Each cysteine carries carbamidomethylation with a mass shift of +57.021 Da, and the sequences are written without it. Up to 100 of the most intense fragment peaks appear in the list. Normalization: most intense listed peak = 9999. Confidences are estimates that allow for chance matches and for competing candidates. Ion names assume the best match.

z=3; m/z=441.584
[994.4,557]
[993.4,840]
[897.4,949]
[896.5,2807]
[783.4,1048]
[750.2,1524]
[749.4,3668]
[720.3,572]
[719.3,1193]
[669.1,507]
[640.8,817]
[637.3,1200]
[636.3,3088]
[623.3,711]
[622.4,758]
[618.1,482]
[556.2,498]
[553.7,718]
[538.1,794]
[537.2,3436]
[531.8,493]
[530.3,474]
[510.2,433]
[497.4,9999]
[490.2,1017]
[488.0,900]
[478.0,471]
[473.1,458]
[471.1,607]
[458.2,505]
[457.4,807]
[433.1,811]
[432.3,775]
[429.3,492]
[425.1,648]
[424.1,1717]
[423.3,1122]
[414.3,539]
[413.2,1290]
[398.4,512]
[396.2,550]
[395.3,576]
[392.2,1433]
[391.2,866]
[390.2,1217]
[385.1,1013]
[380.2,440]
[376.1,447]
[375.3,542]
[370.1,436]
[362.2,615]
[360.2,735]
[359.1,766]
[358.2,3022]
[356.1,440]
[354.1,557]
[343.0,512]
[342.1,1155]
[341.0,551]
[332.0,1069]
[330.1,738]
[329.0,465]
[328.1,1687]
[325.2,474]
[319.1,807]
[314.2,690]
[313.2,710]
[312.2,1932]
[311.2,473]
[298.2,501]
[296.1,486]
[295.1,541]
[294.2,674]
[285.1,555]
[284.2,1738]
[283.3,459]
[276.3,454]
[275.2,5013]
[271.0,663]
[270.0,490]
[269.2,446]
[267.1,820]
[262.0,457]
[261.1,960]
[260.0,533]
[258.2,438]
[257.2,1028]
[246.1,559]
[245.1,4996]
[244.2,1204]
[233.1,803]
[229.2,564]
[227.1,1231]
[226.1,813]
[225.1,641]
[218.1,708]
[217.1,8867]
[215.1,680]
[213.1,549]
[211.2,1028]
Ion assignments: 217.1 (b2), 257.2 (y2-H2O), 275.2 (y2), 319.1 (y5^2), 330.1 (b3), 332.0 (y8^3), 375.3 (y6^2), 390.2 (y3), 497.4 (y8^2), 537.2 (y4), 538.1 (y4 M+1), 636.3 (y5), 637.3 (y5 M+1), 749.4 (y6), 750.2 (y6 M+1), 896.5 (y7), 897.4 (y7 M+1), 993.4 (y8), 994.4 (y8 M+1)
Suggested sequence: DTIPFLVFDKK (confidence 99%)
PTMs: none | Chemical formula: C64H99N13O17 | Monoisotopic mass: 1321.7282 Da | Backbone bonds with an ion: 8 of 10 | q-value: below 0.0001 | Protein's organism: Bacillus subtilis

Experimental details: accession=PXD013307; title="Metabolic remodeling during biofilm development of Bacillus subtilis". Sampled organism(s): Bacillus subtilis subsp. subtilis NCIB 3610 = ATCC 6051 = DSM 10. The protease used was trypsin. The peptide ions were fragmented by HCD. Low-resolution MS/MS; allow 0.5 m/z on fragment masses.